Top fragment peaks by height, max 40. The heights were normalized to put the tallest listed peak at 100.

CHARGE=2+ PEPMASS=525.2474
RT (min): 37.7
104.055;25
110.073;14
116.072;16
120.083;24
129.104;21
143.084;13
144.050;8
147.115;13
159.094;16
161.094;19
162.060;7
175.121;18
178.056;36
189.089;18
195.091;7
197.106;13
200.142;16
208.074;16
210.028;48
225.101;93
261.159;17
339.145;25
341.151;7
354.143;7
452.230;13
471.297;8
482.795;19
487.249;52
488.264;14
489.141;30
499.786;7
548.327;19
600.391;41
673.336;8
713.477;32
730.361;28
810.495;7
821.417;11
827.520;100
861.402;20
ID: STMGWPENK [fairly confident, 95%]
Matched intensity: 21%; Protein's organism: Leuconostoc gelidum; Precursor neutral mass: 1048.480 Da
Peak identities:
147.115 → y1
261.159 → y2
673.336 → y5
730.361 → y6
861.402 → y7
189.089 → b2
129.104 → y1-H2O
161.094 → a2
341.151 → internal-PEN
104.055 → Imm-M
159.094 → Imm-W

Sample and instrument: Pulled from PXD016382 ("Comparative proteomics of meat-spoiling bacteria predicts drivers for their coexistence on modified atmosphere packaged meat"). Sample details: material: bacterial cells; medium: meat simulation medium; time: exponential growth phase. The digest was prepared with trypsin. Instrument used: Q Exactive HF-X. Fragmentation used: HCD.